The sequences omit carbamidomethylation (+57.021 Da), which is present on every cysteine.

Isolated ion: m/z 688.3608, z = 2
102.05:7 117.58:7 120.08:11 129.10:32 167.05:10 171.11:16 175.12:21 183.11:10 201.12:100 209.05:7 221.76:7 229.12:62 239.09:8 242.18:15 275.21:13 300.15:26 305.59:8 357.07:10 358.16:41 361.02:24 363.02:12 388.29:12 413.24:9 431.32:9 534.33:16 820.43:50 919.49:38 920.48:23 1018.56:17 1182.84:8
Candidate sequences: {"DIEVVGNDLVFR": "99%"}
Modifications: none; Chemical formula: C61H98N16O20; Calculated mass: 1374.7143 Da; Share of listed intensity explained: 58%; From protein: Peptidase U62 (pmbA, A0A0K2GA68); Protein positions: 432-443; Taxon: Nitrospira moscoviensis; Precursor neutral mass: 1374.707 Da
Ions assigned:
m/z 102.05: imm. E
m/z 120.08: imm. F
m/z 175.12: y1+
m/z 201.12: a2+
m/z 229.12: b2+
m/z 358.16: b3+
m/z 534.33: y4+
m/z 820.43: y7+
m/z 919.49: y8+
m/z 1018.56: y9+

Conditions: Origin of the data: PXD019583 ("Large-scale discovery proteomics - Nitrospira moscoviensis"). Taxon: Nitrospira moscoviensis. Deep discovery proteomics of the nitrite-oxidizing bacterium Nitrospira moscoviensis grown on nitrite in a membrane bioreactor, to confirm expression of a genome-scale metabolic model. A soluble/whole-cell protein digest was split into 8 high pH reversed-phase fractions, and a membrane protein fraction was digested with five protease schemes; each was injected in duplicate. The sample: run type: fraction series; strain: M-1; genome: NZ_CP011801.1; material: cells; medium: NOB mineral salts medium with nitrite; setting: membrane bioreactor, steady state; extract: soluble protein fraction, high pH reversed-phase fractionated; fraction: high pH fraction 4. enzyme=trypsin. Analysis was carried out on Q Exactive.